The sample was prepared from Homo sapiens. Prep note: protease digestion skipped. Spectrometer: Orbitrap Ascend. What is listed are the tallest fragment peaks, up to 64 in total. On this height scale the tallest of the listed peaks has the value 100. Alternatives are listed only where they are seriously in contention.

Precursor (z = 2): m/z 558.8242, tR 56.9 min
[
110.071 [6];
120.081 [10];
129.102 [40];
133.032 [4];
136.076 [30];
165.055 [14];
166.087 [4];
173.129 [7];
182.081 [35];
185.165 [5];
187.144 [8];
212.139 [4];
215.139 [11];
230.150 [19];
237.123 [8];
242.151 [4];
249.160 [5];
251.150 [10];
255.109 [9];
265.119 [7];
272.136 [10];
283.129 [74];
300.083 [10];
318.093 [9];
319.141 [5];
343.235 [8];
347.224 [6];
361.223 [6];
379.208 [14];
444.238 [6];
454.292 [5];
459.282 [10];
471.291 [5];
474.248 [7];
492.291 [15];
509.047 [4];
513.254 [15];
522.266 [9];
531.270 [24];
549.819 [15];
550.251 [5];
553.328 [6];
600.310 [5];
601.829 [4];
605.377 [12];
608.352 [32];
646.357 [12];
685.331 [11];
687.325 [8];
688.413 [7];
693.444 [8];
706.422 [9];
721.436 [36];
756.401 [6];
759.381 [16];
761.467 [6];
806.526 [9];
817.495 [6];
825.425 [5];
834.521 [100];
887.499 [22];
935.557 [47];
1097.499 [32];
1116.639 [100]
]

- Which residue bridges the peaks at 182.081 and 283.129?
  Gap of 101.048 observed, consistent with residue mass 101.048 for threonine (T).

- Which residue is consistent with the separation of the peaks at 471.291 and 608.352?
  A residue mass of 137.059, that of histidine (H), matches the observed gap of 137.061.

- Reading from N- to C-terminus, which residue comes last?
  Residue: tyrosine (Y).

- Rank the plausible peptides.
  TKIQHILTY
Estimated confidence: firm, 99%
Close rivals: none in contention

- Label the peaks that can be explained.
  - y1 +Y, 182.08
- y2 +T, 283.13
- y5 +HIL, 646.36
- y7 +IQ, 887.50
- b2 +TK, 230.15
- b3 +I, 343.24
- b4 +Q, 471.29
- b5 +H, 608.35
- b6 +I, 721.44
- b6(2+), 361.22
- b7 +L, 834.52
- y2-H2O, 265.12
- y6-H2O, 756.40
- b2-H2O, 212.14
- b7-NH3, 817.50
- b8-H2O(2+), 459.28
- a6, 693.44
- a7, 806.53
- parent-H2O(2+), 549.82
- parent, 1116.64
- int. LT-CO, 187.14
- int. LT, 215.14
- int. IQ, 242.15
- int. HI, 251.15
- int. IQH, 379.21
- int. IQHI, 492.29
- imm H, 110.07
- imm Y, 136.08

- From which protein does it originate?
  LON peptidase N-terminal domain and RING finger protein 1 (LONRF1, Q17RB8), residues 758 to 766.

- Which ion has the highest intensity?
  What appears at m/z 834.521 is b7, namely the first 7 residues (TKIQHIL), charge 1+.

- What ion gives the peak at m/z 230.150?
  Identity of m/z 230.150: b2 - the first 2 residues (TK), charge 1+.